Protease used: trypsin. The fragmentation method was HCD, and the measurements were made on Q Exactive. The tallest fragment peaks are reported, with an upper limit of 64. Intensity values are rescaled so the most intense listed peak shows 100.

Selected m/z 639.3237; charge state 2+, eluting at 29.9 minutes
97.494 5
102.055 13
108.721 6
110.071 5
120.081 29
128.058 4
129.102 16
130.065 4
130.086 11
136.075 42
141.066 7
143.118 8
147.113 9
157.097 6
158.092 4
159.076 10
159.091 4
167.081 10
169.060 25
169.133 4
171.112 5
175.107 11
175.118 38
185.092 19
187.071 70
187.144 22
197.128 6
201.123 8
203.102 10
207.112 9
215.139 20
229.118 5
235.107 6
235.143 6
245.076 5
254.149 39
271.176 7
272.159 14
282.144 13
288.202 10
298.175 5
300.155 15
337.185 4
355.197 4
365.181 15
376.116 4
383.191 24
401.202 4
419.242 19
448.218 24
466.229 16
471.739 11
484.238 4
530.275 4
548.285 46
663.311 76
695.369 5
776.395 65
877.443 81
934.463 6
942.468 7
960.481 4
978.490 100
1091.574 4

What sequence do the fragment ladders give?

For precursor m/z 639.3237 and charge 2+: neutral mass 1276.633 Da.

Series: y; read from: C-terminus; start: water plus a proton (19.018):
y1 175.118: +156.100 = R
y2 288.202: +113.084 = L/I
y3 419.242: +131.040 = M
y4 548.285: +129.043 = E
y5 663.311: +115.026 = D
y6 776.395: +113.084 = L/I
y7 877.443: +101.048 = T
y8 978.490: +101.047 = T
y9 1091.574: +113.084 = L/I
Interval from the last y ion to the full peptide (MH+): 186.07 = perhaps W, or A + D, or E + G (order unknown)

With a proton (1.007) as the starting point, the b ladder from the N-terminus reads:
b 187.071: +186.064 = perhaps W, or A + D, or E + G (order unknown)
b 300.155: +113.084 = L/I
b 401.202: +101.047 = T

The steps fix {186.064}LTTLDEMLR, where a mass stands for residues that they leave open. L is written for L/I.

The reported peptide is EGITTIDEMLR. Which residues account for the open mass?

186.064 Da is EG, whose residues add up to 186.064.
The peptide's calculated mass is 1276.633 Da.

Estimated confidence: secure, 99%
Explained peaks:
y1 175.12
y2 288.20
y3 419.24
y4 548.29
y5 663.31
y6 776.40
y7 877.44
y8 978.49
y9 1091.57
b2 187.07
b3 300.16
b4 401.20
y1-NH3 158.09
y2-NH3 271.18
y4-H2O 530.28
y8-H2O 960.48
b2-H2O 169.06
b3-H2O 282.14
b4-H2O 383.19
b5-H2O 484.24
a1 102.06
a2 159.08
a3 272.16
int GI-CO 143.12
int GI 171.11
int TT-CO 175.11
int TT-H2O 185.09
int IT-CO 187.14
int IT-H2O 197.13
int ID-CO 201.12
int TT 203.10
int IT 215.14
int ID 229.12
int DE 245.08
int DEM 376.12